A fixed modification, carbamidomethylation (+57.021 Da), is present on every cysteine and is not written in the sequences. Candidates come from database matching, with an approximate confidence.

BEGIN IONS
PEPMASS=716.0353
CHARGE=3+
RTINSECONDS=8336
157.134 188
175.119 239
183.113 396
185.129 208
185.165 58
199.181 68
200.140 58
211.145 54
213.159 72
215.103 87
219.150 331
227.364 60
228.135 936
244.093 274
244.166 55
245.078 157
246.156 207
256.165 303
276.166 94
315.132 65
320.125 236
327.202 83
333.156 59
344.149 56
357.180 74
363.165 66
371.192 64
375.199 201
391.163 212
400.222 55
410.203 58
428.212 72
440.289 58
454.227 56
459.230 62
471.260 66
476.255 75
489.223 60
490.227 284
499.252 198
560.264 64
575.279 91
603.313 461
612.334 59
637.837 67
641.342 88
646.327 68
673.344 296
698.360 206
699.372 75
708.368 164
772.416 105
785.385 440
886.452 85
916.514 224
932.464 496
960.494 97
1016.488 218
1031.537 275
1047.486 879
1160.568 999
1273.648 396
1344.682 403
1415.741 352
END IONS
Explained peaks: int(AL-CO) at 157.134 | y1 at 175.119 | int(AL) at 185.129 | a3 at 200.140 | b3 at 228.135 | int(GDA) at 244.093 | int(ALA) at 256.165 | y2 at 276.166 | int(FGD) at 320.125 | int(ALAA) at 327.202 | int(DALA) at 371.192 | b4 at 375.199 | int(FGDA) at 391.163 | y5 at 641.342 | y6 at 698.360 | y13-H2O^2 at 699.372 | y13^2 at 708.368 | y7 at 785.385 | b18^2 at 886.452 | y8 at 932.464 | y9 at 1047.486 | y10 at 1160.568 | y11 at 1273.648 | y12 at 1344.682 | y13 at 1415.741
Peptide matches:
- GAVFGDALAALLDFSGHEVTR, near certain
Mods: none | Calculated mass: 2145.0855 Da | Precursor error: -0.7 ppm | Intensity explained: 61% | Protein: Arginine--tRNA ligase (argS, A1B373) | Observed mass: 2145.084 Da | Residues the ladder does not order: G1-V3, G5-L8, H17-E18
Probable second peptide in the scan: GHFFAIVDEVDSILIDEAR (3+), giving y2 at 246.156 | b4 at 489.223 | y4 at 490.227 | b5 at 560.264 | y5 at 603.313 | b6 at 673.344 | b7 at 772.416 | y8 at 916.514 | b9 at 1016.488 | y9 at 1031.537

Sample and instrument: The sample material stems from Paracoccus denitrificans PD1222. The sample: strain: PD1222; material: cells; time: mid-exponential phase; extract: SDS lysate, tryptic peptides (SP3). Peptides were produced with trypsin as the protease. Source instrument: Q Exactive.